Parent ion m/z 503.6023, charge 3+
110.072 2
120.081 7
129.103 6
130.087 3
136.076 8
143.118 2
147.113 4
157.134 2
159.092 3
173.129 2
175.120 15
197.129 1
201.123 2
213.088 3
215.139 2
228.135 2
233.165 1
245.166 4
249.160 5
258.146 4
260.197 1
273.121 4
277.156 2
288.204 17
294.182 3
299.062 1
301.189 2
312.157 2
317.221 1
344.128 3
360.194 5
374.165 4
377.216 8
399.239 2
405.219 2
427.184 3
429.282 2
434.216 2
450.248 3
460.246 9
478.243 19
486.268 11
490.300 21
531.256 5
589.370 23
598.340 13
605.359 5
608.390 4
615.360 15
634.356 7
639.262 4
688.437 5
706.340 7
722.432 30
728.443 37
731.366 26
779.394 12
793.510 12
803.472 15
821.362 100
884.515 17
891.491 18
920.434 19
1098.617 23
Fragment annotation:
* 136.076 = Y immonium
* 175.120 = y(1)+
* 197.129 = internal-LT-H2O
* 215.139 = internal-LT
* 344.128 = internal-PMD
* 377.216 = y(3)+
* 450.248 = a(4)+
* 478.243 = b(4)+
* 490.300 = y(4)+
* 589.370 = y(5)+
* 688.437 = y(6)+
* 706.340 = b(6)+
* 803.472 = y(7)+
* 821.362 = b(7)+
* 920.434 = b(8)+
Shortlist:
1. RGYTPMDVVLTTR, probability 0.99
Mods: none | Theoretical neutral mass: 1507.7817 Da | Mass error: +2.2 ppm | Intensity explained: 41% | From protein: Putative replication factor C subunit 4 (BN1205_008820, A0A125YWJ9) | Neutral mass: 1507.785 Da | Order taken from the database: R1-T4, P5-M6

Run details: The study covers Homo sapiens and Toxoplasma gondii RH. Proteins were proteolysed with trypsin. Which instrument? Q Exactive HF.